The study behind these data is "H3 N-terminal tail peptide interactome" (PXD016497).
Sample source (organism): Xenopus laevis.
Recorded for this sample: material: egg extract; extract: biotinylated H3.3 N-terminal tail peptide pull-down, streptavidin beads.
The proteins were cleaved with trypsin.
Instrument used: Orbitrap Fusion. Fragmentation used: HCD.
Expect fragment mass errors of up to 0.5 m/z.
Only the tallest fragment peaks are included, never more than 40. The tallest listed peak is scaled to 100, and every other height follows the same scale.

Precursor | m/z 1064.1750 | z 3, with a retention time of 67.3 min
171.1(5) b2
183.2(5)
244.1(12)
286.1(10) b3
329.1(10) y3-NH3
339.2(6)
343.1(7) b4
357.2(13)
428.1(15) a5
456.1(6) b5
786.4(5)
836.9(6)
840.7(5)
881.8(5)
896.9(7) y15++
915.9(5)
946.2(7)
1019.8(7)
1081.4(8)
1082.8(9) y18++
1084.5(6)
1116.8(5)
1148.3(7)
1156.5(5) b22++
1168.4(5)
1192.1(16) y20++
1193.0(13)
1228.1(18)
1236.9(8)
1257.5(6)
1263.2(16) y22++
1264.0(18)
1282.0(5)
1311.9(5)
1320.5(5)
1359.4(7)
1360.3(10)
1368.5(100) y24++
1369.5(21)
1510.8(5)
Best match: VADGLPLAASMQEDEQSGRDLQQYQNQAK
Reliability: highly likely
PTMs: none; Precursor mass error: +1.1 ppm; Cleavages seen: 9 of 28; Precursor neutral mass: 3189.503 Da; Order not shown by the fragments: V1-A2, P6-L7, S10-M11, Q12-D14, E15-Q22, Q23-K29